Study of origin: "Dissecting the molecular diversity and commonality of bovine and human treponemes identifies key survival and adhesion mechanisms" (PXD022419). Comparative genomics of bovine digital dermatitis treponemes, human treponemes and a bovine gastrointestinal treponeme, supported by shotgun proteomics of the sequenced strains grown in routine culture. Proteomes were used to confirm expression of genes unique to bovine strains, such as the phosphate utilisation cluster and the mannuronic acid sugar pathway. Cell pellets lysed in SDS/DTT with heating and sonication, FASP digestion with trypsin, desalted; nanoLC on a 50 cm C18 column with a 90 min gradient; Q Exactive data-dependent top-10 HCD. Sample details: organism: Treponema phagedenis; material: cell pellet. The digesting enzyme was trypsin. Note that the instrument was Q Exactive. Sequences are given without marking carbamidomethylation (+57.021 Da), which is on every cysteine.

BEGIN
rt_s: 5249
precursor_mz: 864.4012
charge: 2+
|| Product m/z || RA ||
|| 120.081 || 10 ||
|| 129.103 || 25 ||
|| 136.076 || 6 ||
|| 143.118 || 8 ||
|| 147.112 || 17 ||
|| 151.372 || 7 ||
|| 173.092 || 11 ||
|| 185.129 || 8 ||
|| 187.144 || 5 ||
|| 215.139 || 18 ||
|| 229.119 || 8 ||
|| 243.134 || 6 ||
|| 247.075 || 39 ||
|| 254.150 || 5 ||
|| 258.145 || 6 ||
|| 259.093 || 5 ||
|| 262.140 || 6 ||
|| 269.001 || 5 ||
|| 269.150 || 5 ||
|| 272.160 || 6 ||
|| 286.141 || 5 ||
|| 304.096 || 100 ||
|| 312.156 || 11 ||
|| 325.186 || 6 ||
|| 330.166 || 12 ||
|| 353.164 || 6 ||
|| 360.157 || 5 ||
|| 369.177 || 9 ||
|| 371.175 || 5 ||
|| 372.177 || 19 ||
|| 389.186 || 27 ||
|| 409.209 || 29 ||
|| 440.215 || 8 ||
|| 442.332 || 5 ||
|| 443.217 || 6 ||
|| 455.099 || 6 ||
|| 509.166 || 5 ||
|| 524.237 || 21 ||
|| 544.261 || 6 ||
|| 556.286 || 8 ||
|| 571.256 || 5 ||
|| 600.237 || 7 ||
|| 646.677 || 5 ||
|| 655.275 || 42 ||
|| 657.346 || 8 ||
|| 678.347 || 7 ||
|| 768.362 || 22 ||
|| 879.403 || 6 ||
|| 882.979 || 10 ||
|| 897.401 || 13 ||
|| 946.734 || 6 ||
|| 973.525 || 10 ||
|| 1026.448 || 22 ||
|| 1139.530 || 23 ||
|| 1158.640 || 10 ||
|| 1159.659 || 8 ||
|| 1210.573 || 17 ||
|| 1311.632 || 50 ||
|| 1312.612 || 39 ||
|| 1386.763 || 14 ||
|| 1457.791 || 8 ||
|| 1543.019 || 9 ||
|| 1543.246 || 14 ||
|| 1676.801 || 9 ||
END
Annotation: 147.112: y1 +K, 262.140: y2 +D, 409.209: y3 +F, 524.237: y4 +D, 655.275: y5 +M, 768.362: y6 +I, 897.401: y7 +Q[+0.9840], 1026.448: y8 +E, 1139.530: y9 +L, 1210.573: y10 +A, 247.075: b2 +MD, 304.096: b3 +G, 129.103: y1-H2O, 571.256: b6-H2O, 173.092: TA internal, 185.129: AL internal, 187.144: IT-CO internal, 215.139: IT internal, 243.134: LE internal, 254.150: GIT-H2O internal, 259.093: EQ[+0.9840] internal, 272.160: GIT internal, 286.141: DGI internal, 360.157: IMD internal, 372.177: LEQ[+0.9840] internal, 443.217: ALEQ[+0.9840] internal, 120.081: Imm-F
Matches:
1. MDGITALEQ[+0.9840]IMDFDK (prob. 0.99)
Modified residues: deamidation on Q9; Molecular formula: C74H118N16O27S2; Calculated mass: 1726.7794 Da; Backbone bonds with an ion: 12 of 14; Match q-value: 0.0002; Neutral mass: 1726.788 Da; Stretches of unproven order: M1-D2, I4-T5